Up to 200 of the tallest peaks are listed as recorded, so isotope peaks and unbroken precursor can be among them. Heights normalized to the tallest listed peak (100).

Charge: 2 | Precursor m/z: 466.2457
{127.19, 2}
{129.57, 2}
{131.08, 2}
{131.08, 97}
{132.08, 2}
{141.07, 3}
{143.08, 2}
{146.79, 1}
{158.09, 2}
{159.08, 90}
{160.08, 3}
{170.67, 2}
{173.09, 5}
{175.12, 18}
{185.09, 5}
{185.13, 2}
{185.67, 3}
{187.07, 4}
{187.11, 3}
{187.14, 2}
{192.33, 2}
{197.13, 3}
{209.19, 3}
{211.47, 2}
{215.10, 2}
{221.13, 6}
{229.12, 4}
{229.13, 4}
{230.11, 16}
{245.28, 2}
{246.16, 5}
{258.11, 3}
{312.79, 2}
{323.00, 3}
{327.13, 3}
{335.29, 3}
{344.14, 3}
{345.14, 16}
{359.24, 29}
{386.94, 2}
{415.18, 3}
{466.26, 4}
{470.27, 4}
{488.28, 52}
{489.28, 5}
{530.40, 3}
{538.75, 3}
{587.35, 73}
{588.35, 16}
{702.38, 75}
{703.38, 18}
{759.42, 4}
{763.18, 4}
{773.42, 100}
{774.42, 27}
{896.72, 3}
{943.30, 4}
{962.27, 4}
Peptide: SAADVELAR
Est. probability: 99%
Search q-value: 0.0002 | Source protein: Pyruvate kinase (THSYN_04830, A0A2K8U431) | Location: 197-205 | Organism: Candidatus Thiodictyon | Observed mass: 930.477 Da
Peak annotations: 175.12 is y1 | 246.16 is y2 | 359.24 is y3 | 488.28 is y4 | 587.35 is y5 | 702.38 is y6 | 773.42 is y7 | 159.08 is b2 | 230.11 is b3 | 345.14 is b4 | 158.09 is y1-NH3 | 229.13 is y2-NH3 | 470.27 is y4-H2O | 141.07 is b2-H2O | 327.13 is b4-H2O | 131.08 is a2 | 143.08 is int(AA) | 185.13 is int(LA) | 187.07 is int(AD) | 187.11 is int(DV-CO) | 215.10 is int(DV) | 229.12 is int(VE) | 258.11 is int(AAD) | 344.14 is int(DVE) | 415.18 is int(ADVE) | 132.08 is a2 M+1 | 160.08 is b2 M+1 | 489.28 is y4 M+1 | 588.35 is y5 M+1 | 703.38 is y6 M+1 | 774.42 is y7 M+1

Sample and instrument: In terms of species, the sample is from Candidatus Thiodictyon syntrophicum str. Cad16. Cell pellets lysed in sodium deoxycholate, sonicated, digested with iST kit; nanoLC C18 column, Q Exactive DDA, label-free quantification with MaxQuant. Conditions of this sample: strain: Cad16T; genome: GCA_002813775.1; material: cells from in situ dialysis bag culture; medium: autotrophic Pfennig's medium II; setting: Lake Cadagno chemocline, in situ. Digested with trypsin. Instrument: Q Exactive; fragmentation: HCD.